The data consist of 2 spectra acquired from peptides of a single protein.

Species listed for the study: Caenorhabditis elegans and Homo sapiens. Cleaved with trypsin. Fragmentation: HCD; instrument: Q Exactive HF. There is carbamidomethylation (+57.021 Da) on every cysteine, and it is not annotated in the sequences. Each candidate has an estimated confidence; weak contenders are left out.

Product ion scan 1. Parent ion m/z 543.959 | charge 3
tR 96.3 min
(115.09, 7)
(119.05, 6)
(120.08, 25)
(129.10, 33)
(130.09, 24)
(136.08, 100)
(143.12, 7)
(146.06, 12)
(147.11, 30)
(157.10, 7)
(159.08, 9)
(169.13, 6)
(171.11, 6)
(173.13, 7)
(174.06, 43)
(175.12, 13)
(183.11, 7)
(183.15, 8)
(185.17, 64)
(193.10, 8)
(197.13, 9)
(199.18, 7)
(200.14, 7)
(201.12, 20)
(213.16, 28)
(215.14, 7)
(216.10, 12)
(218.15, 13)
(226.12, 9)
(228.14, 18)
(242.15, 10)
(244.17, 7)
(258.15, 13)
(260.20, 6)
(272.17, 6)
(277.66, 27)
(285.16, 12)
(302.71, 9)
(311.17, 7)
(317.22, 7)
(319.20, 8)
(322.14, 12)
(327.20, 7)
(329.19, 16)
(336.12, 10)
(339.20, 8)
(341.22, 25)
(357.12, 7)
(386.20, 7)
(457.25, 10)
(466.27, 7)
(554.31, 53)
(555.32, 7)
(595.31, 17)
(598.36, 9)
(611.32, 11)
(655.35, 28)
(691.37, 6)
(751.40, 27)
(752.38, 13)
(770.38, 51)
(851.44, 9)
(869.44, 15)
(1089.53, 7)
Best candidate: VIAGVTGYVDTPQGPR [secure]
Annotation: 129.10: internal-GV-28 | 136.08: Imm-Y | 157.10: internal-GV | 159.08: internal-TG | 173.13: internal-VT-28 | 175.12: y1 | 183.11: internal-VT-18 | 185.17: a2 | 201.12: internal-VT | 213.16: b2 | 226.12: internal-PQ | 228.14: internal-AGV | 242.15: internal-IAG | 258.15: internal-GVT | 272.17: y2 | 277.66: y5^2 | 322.14: internal-TGY | 329.19: y3 | 341.22: b4 | 457.25: y4 | 554.31: y5 | 598.36: b7 | 655.35: y6 | 752.38: y7-18 | 770.38: y7 | 851.44: y8-18 | 869.44: y8 | 1089.53: y10

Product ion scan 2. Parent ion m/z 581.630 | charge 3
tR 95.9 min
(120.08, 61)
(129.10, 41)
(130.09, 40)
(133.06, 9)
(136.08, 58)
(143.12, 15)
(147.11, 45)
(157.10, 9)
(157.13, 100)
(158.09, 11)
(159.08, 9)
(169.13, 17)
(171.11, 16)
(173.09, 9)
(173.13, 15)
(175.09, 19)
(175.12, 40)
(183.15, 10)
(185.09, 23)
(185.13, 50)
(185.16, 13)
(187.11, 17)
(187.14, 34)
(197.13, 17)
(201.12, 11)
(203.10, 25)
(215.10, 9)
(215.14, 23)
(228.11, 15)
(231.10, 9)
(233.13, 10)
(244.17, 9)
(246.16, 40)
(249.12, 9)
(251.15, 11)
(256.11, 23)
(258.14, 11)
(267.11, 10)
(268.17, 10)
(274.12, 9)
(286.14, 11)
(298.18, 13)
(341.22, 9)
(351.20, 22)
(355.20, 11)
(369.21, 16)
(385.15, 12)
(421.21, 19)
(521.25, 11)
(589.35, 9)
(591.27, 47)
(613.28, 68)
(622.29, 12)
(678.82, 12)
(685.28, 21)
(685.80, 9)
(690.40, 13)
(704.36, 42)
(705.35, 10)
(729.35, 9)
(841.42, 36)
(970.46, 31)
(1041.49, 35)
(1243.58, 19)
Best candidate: ALTTIW(+15.99)AEHLSEEAR [probable]
Annotation: 157.13: a2 | 158.09: y1-17 | 173.13: internal-LS-28 | 175.12: y1 | 185.09: internal-TT-18 | 185.13: b2 | 187.14: internal-LT-28 | 197.13: internal-LT-18 | 201.12: internal-LS | 203.10: internal-TT | 215.14: internal-LT | 246.16: y2 | 251.15: internal-HL | 267.11: internal-EH | 268.17: b3-18 | 274.12: internal-W(+15.99)A | 369.21: b4-18 | 421.21: y7^2 | 521.25: y9^2 | 591.27: y5 | 613.28: y10-18^2 | 622.29: y10^2 | 678.82: y11^2 | 704.36: y6 | 729.35: y12^2 | 841.42: y7 | 970.46: y8 | 1041.49: y9 | 1243.58: y10

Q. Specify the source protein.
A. Large ribosomal subunit protein uL3 (rpl-3, P50880, Caenorhabditis elegans).

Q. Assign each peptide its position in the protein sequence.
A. VIAGVTGYVDTPQGPR (85-100), ALTTIWAEHLSEEAR (101-115).

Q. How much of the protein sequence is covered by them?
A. 8% coverage, from 31 of 401 residues.